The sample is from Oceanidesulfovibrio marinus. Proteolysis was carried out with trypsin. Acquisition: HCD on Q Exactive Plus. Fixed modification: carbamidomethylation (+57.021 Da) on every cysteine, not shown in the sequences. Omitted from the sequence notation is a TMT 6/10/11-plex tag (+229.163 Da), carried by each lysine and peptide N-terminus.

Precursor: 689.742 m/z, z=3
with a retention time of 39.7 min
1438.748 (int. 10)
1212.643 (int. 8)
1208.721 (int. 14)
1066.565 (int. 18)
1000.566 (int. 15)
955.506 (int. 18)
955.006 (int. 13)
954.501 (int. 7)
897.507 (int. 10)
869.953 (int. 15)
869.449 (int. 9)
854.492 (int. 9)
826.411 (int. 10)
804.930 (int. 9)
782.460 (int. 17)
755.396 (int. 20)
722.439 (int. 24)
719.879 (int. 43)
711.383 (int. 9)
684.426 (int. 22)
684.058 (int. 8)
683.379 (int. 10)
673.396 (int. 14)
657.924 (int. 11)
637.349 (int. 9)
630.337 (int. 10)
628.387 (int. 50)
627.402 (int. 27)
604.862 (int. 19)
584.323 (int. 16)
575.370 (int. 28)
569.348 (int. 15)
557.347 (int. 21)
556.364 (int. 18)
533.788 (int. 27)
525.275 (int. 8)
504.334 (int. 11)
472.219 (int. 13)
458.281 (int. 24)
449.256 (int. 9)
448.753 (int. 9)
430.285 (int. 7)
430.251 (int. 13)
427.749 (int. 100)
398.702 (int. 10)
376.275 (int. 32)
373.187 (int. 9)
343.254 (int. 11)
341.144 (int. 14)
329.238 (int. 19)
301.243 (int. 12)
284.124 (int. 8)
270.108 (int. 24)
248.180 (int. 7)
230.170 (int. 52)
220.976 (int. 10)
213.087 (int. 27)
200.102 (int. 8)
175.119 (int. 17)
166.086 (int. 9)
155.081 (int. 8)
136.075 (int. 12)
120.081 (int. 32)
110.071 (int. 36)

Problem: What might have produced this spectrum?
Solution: REDIPLLAAHFAQK
Confidence in the match: 0.99

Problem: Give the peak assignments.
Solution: 110.071 [H immonium]; 120.081 [F immonium]; 230.170 [cleaved tag]; 376.275 [y1]; 430.251 [y5++]; 504.334 [y2]; 569.348 [b8++]; 575.370 [y3]; 604.862 [b9++]; 630.337 [b3]; 673.396 [b10++]; 684.058 [p-NH3+++]; 722.439 [y4]; 1208.721 [b9]

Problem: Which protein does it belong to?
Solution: Sigma-54-dependent Fis family transcriptional regulator (DQK91_04285, A0A6P1ZKP6), residues 318 to 331.

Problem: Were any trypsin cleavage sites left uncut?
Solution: 1, located after R1.